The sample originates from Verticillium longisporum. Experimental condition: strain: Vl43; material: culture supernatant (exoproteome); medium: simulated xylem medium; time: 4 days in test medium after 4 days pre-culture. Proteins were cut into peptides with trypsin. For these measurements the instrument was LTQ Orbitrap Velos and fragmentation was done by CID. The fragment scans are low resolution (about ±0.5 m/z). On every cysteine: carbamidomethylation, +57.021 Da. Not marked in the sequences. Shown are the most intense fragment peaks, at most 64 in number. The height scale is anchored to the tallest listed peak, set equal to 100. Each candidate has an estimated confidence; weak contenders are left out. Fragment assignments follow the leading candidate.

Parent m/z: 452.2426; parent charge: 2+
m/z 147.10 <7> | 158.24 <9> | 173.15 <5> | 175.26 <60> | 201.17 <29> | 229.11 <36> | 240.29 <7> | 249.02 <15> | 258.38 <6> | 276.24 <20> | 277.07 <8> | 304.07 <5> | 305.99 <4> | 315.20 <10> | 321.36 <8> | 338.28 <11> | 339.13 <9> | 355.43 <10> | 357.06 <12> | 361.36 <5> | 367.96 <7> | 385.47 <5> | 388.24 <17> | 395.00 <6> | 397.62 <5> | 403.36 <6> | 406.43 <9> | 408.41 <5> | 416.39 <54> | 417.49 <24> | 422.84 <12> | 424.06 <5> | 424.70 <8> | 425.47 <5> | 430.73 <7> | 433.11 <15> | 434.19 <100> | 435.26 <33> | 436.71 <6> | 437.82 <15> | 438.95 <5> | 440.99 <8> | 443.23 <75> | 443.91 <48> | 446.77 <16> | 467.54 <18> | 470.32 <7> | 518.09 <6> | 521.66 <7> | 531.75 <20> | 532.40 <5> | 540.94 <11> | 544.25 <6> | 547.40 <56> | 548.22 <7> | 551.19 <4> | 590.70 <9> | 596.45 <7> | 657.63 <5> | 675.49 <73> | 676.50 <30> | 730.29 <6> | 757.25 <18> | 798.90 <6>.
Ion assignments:
147.10,y_1 +K
276.24,y_2 +E
434.19,y_4 +AS
547.40,y_5 +L
675.49,y_6 +Q
338.28,y_6^2
229.11,b_2 +VE
357.06,b_3 +Q
470.32,b_4 +L
757.25,b_7 +ASE
201.17,a_2
443.23,prec-H2O^2
435.26,y_4 13C
548.22,y_5 13C
676.50,y_6 13C
Candidate: VEQLASEK, probability 99%
Mods: none | Elemental formula: C38H66N10O15 | Theoretical neutral mass: 902.4709 Da | Error: -0.3 ppm | Bond coverage: 5 of 7 | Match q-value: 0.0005 | Neutral mass: 902.471 Da